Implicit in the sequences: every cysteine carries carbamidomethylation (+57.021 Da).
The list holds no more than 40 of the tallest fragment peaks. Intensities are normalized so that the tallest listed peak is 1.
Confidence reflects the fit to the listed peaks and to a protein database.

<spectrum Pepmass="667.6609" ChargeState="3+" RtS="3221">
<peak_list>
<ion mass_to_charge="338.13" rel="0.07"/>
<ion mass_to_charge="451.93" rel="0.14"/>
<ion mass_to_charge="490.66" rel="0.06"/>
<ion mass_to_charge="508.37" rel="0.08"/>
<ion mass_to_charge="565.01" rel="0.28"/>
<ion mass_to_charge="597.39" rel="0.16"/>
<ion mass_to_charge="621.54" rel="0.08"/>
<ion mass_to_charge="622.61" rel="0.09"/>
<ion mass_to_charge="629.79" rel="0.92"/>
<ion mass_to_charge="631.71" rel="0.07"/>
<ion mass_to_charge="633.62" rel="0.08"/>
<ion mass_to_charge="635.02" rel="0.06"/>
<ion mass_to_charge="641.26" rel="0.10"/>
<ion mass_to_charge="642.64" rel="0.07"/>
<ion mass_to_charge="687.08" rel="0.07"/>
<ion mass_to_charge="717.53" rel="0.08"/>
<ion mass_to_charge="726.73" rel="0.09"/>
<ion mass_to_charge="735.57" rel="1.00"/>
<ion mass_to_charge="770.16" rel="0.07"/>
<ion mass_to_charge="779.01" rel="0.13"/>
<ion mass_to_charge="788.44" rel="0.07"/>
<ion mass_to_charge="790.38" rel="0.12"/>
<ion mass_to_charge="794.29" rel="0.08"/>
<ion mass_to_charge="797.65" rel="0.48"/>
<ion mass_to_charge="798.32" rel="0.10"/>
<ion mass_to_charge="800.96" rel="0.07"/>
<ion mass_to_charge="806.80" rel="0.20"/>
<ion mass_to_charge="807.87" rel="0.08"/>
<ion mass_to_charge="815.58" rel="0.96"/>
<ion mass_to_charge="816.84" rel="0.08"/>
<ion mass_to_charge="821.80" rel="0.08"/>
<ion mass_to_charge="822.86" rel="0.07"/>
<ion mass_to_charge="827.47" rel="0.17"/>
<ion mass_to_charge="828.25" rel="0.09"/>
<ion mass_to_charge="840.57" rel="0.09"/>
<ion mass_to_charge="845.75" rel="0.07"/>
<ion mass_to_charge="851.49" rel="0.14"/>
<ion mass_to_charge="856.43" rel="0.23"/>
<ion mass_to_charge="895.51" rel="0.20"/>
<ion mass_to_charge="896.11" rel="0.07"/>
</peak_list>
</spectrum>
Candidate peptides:
- NPCCPEDILPYPTIRR | 99%
Modifications: only the fixed ones | Elemental formula: C86H137N25O26S2 | Monoisotopic mass: 1999.9608 Da | Matched intensity: 55% | Bond coverage: 9 of 15 | Neutral mass: 1999.961 Da | Stretches of unproven order: P10-R16
Fragment assignments: 735.57 = y12++, 815.58 = y13++, 629.79 = y15+++, 565.01 = y9++, 895.51 = y14++, 597.39 = y14+++, 451.93 = y7++, 622.61 = y10++, 508.37 = y8++, 687.08 = y11++, 788.44 = y6-NH3

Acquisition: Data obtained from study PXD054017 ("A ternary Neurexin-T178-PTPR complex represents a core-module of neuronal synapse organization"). The study covers Mus musculus and Rattus norvegicus. The sample: material: brain membrane fraction; treatment: affinity purification with anti-RTN4R; method: Orbitrap Elite, CID top10. Digestion: trypsin. Fragment masses are of low resolution, good to about 0.5 m/z.